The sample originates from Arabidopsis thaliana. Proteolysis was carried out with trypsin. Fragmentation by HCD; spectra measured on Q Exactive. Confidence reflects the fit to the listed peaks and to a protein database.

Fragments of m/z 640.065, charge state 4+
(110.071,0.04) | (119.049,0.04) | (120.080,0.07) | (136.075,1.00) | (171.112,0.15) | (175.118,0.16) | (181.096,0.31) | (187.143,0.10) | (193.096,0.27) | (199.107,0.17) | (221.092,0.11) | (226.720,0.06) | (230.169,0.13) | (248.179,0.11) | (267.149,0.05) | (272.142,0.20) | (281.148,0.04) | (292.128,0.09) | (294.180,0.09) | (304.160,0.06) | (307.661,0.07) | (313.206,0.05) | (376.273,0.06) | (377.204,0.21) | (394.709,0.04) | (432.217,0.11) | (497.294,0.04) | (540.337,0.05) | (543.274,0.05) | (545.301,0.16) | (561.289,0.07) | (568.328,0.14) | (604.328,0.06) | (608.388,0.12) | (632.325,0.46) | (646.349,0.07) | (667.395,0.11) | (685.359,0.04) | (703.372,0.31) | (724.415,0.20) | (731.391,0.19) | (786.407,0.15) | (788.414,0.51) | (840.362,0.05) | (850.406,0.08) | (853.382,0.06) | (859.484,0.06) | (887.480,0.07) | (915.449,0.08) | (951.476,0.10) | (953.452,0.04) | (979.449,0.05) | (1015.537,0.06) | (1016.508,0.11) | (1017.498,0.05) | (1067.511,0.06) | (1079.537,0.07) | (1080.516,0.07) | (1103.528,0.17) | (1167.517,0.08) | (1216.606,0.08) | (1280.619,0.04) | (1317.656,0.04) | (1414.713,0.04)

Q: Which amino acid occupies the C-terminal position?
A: Arginine [R].

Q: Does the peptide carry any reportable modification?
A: Yes, it carries a TMT 6/10/11-plex tag on the N-terminus, oxidation on M1 and oxidation on M15.

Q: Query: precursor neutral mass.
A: That works out to 2556.231 Da: (m/z − 1.00728) × 4.

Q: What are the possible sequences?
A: {"[TMT6plex]-M[Oxidation]PSAVGYQPTLSTEM[Oxidation]GTLQER": "almost certain"}

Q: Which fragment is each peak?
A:
175.118	y(1)
304.160	y(2)
432.217	y(3)
545.301	y(4)
646.349	y(5)
703.372	y(6)
850.406	y(7)
979.449	y(8)
1167.517	y(10)
1280.619	y(11)
377.204	b(1)
561.289	b(3)
632.325	b(4)
731.391	b(5)
788.414	b(6)
951.476	b(7)
1079.537	b(8)
685.359	y(6)-H2O
786.407	y(7)-CH4SO
915.449	y(8)-CH4SO
1016.508	y(9)-CH4SO
1103.528	y(10)-CH4SO
1216.606	y(11)-CH4SO
1317.656	y(12)-CH4SO
1414.713	y(13)-CH4SO
497.294	b(3)-CH4SO
543.274	b(3)-H2O
568.328	b(4)-CH4SO
667.395	b(5)-CH4SO
724.415	b(6)-CH4SO
887.480	b(7)-CH4SO
1015.537	b(8)-CH4SO
604.328	a(4)
171.112	internal AV
181.096	internal PT-H2O
193.096	internal GY-CO
199.107	internal PT
221.092	internal GY
292.128	internal YQ
136.075	Y immonium
230.169	intact tag
1017.498	y(9)-CH4SO isotope

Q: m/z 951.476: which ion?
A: m/z 951.476, ion b(7), the first 7 residues (MPSAVGY), charge 1+.

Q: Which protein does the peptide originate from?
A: ATP synthase subunit beta, chloroplastic (atpB, P19366), residues 292 to 312.